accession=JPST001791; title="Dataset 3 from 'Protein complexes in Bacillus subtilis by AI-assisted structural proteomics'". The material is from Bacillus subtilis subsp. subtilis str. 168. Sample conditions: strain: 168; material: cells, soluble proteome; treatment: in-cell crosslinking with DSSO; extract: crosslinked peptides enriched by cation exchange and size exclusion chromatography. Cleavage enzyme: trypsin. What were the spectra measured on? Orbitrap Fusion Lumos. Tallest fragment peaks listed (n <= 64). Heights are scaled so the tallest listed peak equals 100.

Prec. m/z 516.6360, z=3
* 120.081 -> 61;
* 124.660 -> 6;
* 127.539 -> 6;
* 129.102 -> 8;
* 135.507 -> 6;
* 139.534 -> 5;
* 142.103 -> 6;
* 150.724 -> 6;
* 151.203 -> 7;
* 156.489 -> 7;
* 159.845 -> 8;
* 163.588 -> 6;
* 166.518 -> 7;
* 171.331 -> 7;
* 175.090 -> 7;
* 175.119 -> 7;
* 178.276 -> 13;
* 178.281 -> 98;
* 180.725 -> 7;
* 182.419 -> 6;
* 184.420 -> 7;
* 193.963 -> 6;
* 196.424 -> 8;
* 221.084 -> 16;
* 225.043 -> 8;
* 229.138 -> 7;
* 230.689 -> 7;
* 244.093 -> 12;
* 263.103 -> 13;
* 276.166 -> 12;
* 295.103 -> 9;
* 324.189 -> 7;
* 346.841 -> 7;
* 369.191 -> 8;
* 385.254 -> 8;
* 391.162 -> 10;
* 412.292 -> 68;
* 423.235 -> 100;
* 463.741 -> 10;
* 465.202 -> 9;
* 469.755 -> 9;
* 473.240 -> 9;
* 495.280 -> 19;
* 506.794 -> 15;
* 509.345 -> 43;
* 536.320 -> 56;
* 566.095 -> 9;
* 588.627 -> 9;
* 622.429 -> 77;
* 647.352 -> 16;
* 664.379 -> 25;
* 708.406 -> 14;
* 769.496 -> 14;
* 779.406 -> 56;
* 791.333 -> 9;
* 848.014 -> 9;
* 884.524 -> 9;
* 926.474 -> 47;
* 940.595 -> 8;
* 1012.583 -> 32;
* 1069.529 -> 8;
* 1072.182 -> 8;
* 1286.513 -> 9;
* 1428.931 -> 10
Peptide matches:
#1 KAVLPIFDQIFTR 99%
Modified residues: none; Formula: C74H118N18O18; Precursor mass error: -0.6 ppm; Matched intensity: 62%; Protein match: DNA mismatch repair protein MutS (mutS, P49849); Measured neutral mass: 1546.886 Da; Order not shown by the fragments: K1-L4
Peak labels: 175.119 = y1 +R; 276.166 = y2 +T; 423.235 = y3 +F; 536.320 = y4 +I; 664.379 = y5 +Q; 779.406 = y6 +D; 926.474 = y7 +F; 463.741 = y7 2+; 412.292 = b4; 509.345 = b5 +P; 622.429 = b6 +I; 769.496 = b7 +F; 385.254 = b7 2+; 884.524 = b8 +D; 1012.583 = b9 +Q; 506.794 = b9 2+; 647.352 = y5-NH3; 244.093 = internal DQ; 263.103 = internal FD; 391.162 = internal FDQ; 473.240 = internal PIFD; 120.081 = imm(F)